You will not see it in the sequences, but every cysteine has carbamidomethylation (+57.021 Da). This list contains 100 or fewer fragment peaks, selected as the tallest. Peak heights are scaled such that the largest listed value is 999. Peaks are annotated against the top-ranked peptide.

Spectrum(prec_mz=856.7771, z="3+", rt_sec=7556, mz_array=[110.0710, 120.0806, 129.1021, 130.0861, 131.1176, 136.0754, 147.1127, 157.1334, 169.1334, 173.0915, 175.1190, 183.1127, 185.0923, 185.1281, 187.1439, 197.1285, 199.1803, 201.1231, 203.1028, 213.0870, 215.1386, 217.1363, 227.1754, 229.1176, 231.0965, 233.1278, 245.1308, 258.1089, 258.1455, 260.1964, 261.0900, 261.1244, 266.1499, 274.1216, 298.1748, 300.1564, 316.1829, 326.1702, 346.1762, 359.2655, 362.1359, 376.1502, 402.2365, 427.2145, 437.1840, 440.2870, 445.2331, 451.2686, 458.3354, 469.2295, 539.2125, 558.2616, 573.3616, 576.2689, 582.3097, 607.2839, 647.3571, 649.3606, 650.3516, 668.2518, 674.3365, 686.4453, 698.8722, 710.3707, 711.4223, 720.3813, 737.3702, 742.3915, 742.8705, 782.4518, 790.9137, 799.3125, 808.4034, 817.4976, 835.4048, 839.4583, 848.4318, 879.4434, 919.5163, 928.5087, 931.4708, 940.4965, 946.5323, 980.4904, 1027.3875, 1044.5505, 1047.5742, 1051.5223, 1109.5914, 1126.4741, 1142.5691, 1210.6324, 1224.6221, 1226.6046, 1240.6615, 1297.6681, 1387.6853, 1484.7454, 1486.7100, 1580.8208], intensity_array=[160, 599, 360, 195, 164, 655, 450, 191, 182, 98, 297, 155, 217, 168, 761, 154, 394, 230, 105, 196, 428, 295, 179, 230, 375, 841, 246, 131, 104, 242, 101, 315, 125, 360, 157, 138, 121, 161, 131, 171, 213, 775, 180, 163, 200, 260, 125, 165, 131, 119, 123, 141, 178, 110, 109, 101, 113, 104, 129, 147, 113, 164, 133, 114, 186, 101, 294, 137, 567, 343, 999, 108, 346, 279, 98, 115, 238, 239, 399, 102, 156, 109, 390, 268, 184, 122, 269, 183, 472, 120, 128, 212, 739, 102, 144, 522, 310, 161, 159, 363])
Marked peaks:
175.12	y1
451.27	y3
711.42	y5
782.45	y6
919.52	y7
1047.57	y8
1210.63	y9
1297.67	y10
698.87	y11++
742.39	y12++
1580.82	y13
790.91	y13++
848.43	y14++
940.50	y16++
215.14	b2
316.18	b3
445.23	b4
576.27	b5
931.47	y16-H2O++
197.13	b2-H2O
298.17	b3-H2O
427.21	b4-H2O
558.26	b5-H2O
187.14	a2
300.16	internal ALD
326.17	internal LDP
362.14	internal TEM
110.07	imm(H)
120.08	imm(F)
136.08	imm(Y)
Candidate sequences:
* TLTEMLALDPSVSYQHAFLYIR 99%
Formula: C118H182N28O34S
Calculated mass: 2567.3094 Da
Mass error: +0.0 ppm
Matched intensity: 35%
From protein: Nucleolar complex protein 2 homolog (Noc2l, Q9WV70)
Residues: 362-383
Precursor neutral mass: 2567.309 Da
Apparently also in the isolation window: LCYVALDFEQEM[+15.9949]ATAASSSSLEK [z=3] - y1 147.11, b2 274.12, b3 437.18, y7 737.37, y8 808.40, b7 835.40, y9 879.44, y10 980.49, y11 1051.52

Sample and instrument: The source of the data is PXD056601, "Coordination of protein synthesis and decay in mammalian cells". Origin (species): Mus musculus. The protein sample was treated with trypsin for digestion. The instrument in this experiment was Orbitrap Exploris 480; ions were fragmented by HCD.